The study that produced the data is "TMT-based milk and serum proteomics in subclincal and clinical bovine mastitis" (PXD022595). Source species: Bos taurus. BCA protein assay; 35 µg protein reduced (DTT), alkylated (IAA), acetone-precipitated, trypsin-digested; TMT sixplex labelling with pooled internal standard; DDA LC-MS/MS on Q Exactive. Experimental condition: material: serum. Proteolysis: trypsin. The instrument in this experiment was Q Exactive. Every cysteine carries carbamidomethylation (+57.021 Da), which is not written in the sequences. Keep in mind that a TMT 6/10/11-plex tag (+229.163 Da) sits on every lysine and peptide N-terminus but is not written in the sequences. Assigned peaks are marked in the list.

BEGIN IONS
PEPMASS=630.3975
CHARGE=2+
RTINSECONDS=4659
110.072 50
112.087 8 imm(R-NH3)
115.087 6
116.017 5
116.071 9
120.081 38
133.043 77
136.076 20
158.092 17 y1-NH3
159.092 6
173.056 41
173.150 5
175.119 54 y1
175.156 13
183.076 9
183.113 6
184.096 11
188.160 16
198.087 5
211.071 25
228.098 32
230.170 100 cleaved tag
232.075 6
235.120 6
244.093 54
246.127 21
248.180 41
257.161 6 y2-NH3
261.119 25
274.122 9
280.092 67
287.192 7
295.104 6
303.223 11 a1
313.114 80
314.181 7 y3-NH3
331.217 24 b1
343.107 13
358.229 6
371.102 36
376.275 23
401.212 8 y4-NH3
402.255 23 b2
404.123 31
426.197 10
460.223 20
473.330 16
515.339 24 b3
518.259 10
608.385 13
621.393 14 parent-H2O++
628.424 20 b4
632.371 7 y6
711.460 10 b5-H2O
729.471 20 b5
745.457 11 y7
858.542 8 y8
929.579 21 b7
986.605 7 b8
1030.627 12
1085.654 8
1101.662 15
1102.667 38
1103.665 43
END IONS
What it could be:
- TAILTISGVR (99%)
Mods: only the fixed ones | Elemental formula: C53[13C]4H103N14[15N]O16 | Monoisotopic mass: 1258.7812 Da | Matched intensity: 29% | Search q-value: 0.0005 | Observed mass: 1258.780 Da | Residues the ladder does not order: I6-S7